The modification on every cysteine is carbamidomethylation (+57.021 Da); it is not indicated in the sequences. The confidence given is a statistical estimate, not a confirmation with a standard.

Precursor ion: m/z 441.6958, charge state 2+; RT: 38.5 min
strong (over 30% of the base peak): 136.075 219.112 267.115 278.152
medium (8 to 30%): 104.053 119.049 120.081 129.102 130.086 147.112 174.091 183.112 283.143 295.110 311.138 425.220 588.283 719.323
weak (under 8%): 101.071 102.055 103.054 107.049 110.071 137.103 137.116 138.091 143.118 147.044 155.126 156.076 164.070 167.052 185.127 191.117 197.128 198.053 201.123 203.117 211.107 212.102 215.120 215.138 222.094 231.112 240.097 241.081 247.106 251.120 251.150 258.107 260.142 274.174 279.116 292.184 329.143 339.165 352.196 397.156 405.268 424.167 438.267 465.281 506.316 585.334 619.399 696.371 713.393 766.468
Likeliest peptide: YMYFMK, 0.99
Formula: C43H59N7O9S2
Monoisotopic mass: 881.3816 Da
From protein: Box C/D snoRNA protein 1 (ZNHIT6, Q9NWK9)
Species: Homo sapiens
Precursor neutral mass: 881.377 Da
Order not fixed by the main ion series: none
Peak assignments:
y1+	147.112
y2+	278.152
y3+	425.220
y4+	588.283
y5+	719.323
b2+	295.110
y1-H2O+	129.102
y1-NH3+	130.086
y2-H2O+	260.142
a2+	267.115
FM-CO internal	251.120
FM internal	279.116
YF-CO internal	283.143
YF internal	311.138
imm. M	104.053
imm. F	120.081
imm. Y	136.075

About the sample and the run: Species of origin: Homo sapiens. Recorded for this sample: strain: HEK293; material: cells; extract: total proteome; method: SILAC labelling; fraction: 11. Digest: trypsin. Fragmented using HCD.